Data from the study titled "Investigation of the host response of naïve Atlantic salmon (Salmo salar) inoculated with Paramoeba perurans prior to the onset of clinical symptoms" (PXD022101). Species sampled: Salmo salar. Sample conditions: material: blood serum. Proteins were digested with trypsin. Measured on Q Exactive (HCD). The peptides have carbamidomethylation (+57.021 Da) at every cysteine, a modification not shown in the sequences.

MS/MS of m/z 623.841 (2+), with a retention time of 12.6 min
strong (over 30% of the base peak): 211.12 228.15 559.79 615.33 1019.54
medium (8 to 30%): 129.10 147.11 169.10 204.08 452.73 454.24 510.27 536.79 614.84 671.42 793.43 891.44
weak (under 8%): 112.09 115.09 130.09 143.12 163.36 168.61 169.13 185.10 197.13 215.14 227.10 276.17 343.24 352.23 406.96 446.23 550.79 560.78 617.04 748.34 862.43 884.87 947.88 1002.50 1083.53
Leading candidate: ARPEYMRPVK, 0.98
Modifications: none | Organism: Salmo salar | Precursor neutral mass: 1245.667 Da | Residues whose order the peaks leave open: A1-R2, P3-E4, Y5-M6, P8-V9
Peak labels: imm R-NH3 112.09 | y1-H2O 129.10 | y1-NH3 130.09 | y1 147.11 | internal PV-CO 169.13 | internal PV 197.13 | b2-NH3 211.12 | internal PE 227.10 | b2 228.15 | y3 343.24 | b7++ 452.73 | b4 454.24 | y8++ 510.27 | b9++ 550.79 | prec-H2O++ 614.84 | prec-NH3++ 615.33 | b6 748.34 | y6 793.43 | y8-NH3 1002.50 | y8 1019.54 | b9-NH3 1083.53